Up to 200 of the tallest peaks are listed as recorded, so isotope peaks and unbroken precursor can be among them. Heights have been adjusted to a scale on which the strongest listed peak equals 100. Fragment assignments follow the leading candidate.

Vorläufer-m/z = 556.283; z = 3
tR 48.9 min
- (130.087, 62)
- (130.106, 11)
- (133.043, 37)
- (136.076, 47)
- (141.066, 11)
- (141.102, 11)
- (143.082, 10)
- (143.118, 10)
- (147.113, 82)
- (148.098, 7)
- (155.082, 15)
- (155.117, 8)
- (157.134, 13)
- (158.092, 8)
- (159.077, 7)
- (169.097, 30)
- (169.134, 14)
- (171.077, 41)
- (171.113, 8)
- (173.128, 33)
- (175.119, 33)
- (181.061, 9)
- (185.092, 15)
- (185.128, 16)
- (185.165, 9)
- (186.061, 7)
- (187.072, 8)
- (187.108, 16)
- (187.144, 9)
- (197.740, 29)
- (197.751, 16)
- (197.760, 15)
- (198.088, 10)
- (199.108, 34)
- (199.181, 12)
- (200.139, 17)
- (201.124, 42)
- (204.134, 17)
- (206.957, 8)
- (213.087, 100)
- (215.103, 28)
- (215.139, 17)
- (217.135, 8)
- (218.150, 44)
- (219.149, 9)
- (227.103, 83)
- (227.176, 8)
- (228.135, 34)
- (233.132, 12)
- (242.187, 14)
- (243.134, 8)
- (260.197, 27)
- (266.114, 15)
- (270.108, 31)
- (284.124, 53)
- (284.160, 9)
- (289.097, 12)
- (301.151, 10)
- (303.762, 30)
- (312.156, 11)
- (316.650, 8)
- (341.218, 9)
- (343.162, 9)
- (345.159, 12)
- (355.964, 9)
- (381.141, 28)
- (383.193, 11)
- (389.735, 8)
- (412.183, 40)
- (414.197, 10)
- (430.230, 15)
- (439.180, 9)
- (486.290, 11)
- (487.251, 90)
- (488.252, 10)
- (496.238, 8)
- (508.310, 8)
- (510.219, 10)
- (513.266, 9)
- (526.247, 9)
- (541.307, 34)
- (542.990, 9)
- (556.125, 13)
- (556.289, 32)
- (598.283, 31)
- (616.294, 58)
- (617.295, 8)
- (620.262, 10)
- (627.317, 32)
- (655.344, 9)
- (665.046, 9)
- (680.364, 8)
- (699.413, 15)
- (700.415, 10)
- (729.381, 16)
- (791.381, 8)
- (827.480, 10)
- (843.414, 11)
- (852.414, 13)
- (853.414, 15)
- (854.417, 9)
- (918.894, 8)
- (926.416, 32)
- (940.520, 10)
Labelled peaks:
mz,ion
130.087,y1-NH3
147.113,y1
187.108,a2
200.139,y2-H2O
201.124,y2-NH3
215.103,b2
218.150,y2
270.108,internal-GPD
284.124,internal-APD
312.156,internal-PDV
343.162,internal-DIN
383.193,internal-APDV
414.197,internal-DINA
430.230,y4
487.251,y5
488.252,y5 iso1
496.238,b5-NH3
513.266,b5
598.283,y6-H2O
616.294,y6
617.295,y6 iso1
729.381,y7
843.414,y8
Likeliest peptide: VDINAPDVNIEGPDAK [0.99]
Theoretical neutral mass: 1665.8210 Da; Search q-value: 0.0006; Neutral mass: 1665.827 Da; Residues whose order the peaks leave open: V1-D2, I3-A5, P6-V8, P13-D14

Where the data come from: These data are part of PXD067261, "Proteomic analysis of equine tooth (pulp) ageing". Species of origin: Equus caballus. Recorded for this sample: material: dental pulp of cheek tooth; extract: guanidine hydrochloride extract. Digestion protease: trypsin. Measurements were performed with Q Exactive HF as the instrument.